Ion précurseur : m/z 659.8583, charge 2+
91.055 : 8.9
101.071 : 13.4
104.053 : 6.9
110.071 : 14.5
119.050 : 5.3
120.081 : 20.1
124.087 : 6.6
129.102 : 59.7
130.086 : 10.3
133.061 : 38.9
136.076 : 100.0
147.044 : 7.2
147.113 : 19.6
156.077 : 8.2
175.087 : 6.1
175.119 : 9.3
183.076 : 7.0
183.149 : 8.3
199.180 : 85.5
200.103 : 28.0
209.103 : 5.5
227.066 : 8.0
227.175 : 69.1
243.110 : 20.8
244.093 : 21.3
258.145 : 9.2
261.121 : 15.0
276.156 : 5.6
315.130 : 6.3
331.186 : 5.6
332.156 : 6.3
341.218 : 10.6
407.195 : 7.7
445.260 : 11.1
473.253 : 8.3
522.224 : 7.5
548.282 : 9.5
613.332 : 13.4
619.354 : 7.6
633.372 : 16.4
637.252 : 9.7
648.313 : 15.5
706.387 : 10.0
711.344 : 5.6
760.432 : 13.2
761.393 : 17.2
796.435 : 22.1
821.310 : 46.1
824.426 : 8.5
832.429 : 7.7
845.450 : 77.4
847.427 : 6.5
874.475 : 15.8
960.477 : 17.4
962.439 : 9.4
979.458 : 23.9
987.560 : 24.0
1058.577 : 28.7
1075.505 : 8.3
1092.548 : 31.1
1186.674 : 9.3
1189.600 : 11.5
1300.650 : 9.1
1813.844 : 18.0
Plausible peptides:
1. LLLGGDHPAIAQN: 99%
PTMs: none; Molecular formula: C58H95N17O18; Calculated mass: 1317.7041 Da; Error: -1.6 ppm; Intensity explained: 37%; Cleavages seen: 7 of 12; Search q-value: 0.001; Source protein: Aspartate aminotransferase (NEMVEDRAFT_v1g246662, A7SPW2); Protein positions: 90-102; Measured neutral mass: 1317.702 Da; Specificity: one end was not made by the enzyme; Order not shown by the fragments: G4-H7, P8-A9
Ion assignments:
133.061,y1
261.121,y2
332.156,y3
613.332,y6
979.458,y10
1092.548,y11
227.175,b2
706.387,b7
874.475,b9
987.560,b10
243.110,y2-H2O
244.093,y2-NH3
315.130,y3-NH3
962.439,y10-NH3
1075.505,y11-NH3
199.180,a2
341.218,internal LLGG
101.071,immonium Q
110.071,immonium H

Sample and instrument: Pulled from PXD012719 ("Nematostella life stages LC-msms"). The sample is from Nematostella vectensis. Proteolysis: trypsin. The mass spectrometer was Q Exactive. Peaks come from MaxQuant's processed lists, in which most multiply charged fragments are given as 1+.